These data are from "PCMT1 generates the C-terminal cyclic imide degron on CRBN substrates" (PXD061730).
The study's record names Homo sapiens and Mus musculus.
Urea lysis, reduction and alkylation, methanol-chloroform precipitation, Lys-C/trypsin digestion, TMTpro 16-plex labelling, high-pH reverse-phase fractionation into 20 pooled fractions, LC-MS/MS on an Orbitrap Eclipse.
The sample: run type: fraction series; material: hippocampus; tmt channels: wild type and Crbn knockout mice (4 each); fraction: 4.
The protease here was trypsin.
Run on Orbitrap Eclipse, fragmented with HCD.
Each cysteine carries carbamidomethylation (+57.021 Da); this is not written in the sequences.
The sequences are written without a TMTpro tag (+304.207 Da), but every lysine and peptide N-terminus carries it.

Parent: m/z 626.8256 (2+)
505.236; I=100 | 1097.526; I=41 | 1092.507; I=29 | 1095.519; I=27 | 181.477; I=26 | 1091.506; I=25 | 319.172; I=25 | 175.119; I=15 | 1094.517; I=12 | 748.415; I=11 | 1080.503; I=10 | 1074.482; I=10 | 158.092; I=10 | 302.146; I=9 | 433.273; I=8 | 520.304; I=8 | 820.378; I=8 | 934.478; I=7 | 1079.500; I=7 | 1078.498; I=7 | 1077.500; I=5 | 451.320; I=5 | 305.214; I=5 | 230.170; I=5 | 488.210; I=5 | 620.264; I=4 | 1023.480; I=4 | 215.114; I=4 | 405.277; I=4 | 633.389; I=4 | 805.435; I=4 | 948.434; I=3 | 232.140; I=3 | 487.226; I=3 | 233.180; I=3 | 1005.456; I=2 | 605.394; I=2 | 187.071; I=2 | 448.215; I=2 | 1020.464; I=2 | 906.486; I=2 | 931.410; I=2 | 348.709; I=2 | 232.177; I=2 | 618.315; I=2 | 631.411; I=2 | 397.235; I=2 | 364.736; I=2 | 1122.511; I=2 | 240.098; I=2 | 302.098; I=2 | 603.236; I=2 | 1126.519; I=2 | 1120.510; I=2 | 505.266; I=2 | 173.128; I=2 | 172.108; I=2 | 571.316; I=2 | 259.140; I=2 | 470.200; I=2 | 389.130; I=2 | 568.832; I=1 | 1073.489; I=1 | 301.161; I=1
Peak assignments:
  175.119 y1 +R
  232.140 y2 +G
  319.172 y3 +S
  448.215 y4 +E
  505.236 y5 +G
  620.264 y6 +D
  820.378 y8 +SL
  433.273 b1 +Q
  520.304 b2 +S
  633.389 b3 +L
  748.415 b4 +D
  805.435 b5 +G
  934.478 b6 +E
  158.092 y1-NH3
  215.114 y2-NH3
  301.161 y3-H2O
  302.146 y3-NH3
  487.226 y5-H2O
  488.210 y5-NH3
  603.236 y6-NH3
  405.277 a1
  605.394 a3
  906.486 a6
  618.315 parent-NH3 2+
  187.071 internal-GE
  302.098 internal-DGE
  389.130 internal-DGES
  305.214 intact tag
Best candidate: QSLDGESGR
Certainty: almost certain
Modified residues: only the fixed ones; Formula: C44[13C]7H86N14[15N]2O20; Theoretical neutral mass: 1251.6380 Da; Error: -1.1 ppm; Cleavages seen: 8 of 8; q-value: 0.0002; Protein's organism: Mus musculus; Stretches of unproven order: none